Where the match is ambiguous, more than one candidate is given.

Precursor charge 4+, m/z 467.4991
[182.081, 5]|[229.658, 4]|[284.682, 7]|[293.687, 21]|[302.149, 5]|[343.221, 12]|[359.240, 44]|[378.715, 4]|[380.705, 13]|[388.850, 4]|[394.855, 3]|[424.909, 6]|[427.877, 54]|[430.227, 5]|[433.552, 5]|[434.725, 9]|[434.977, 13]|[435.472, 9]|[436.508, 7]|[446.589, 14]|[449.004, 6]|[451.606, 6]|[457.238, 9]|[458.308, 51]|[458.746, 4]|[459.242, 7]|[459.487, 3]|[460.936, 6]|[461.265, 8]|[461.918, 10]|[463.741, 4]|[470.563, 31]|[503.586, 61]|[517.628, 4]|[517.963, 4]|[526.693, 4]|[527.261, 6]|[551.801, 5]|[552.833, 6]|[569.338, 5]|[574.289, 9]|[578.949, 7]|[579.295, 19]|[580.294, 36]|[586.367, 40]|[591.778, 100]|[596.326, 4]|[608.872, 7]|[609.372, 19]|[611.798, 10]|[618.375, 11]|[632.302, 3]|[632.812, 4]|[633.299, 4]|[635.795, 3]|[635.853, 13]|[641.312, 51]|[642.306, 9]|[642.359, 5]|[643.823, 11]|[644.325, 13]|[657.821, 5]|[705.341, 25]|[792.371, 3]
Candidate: KRHDADVGSSEVQVARL
Match confidence: fairly confident, 90%
Modified residues: none
Chemical formula: C77H131N27O27
Calculated monoisotopic mass: 1865.9708 Da
Error: -1.9 ppm
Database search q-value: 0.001
Source protein: 30S ribosomal protein S15 (CHLRE_06g264300v5, A8HWZ8)
Protein positions: 51-67
Species: Chlamydomonas reinhardtii
Precursor neutral mass: 1865.967 Da
Stretches of unproven order: R2-S10, A15-R16
Assignments:
229.658: y_4++
293.687: y_5++
343.221: y_6++
359.240: y_3
394.855: b_11+++
427.877: b_12+++
458.308: y_4
470.563: b_13+++
503.586: b_14+++
527.261: b_10++
569.338: y_5-NH3
579.295: b_16+++
580.294: y_16+++
586.367: y_5
591.778: b_11++
632.302: b_12-H2O++
641.312: b_12++
705.341: b_13++

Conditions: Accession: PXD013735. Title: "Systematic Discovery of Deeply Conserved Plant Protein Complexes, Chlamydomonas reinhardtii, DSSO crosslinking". The biological material was derived from Chlamydomonas reinhardtii. Sample conditions: run type: fraction series; strain: UTEX 90; material: whole-cell native extract; treatment: DSSO crosslinking (0.5 mM, 1 hour); extract: size exclusion chromatography fraction of native extract; fraction: SEC fraction 6. The proteins were cleaved with chymotrypsin. Acquisition details: instrument Orbitrap Fusion Lumos, fragmentation CID.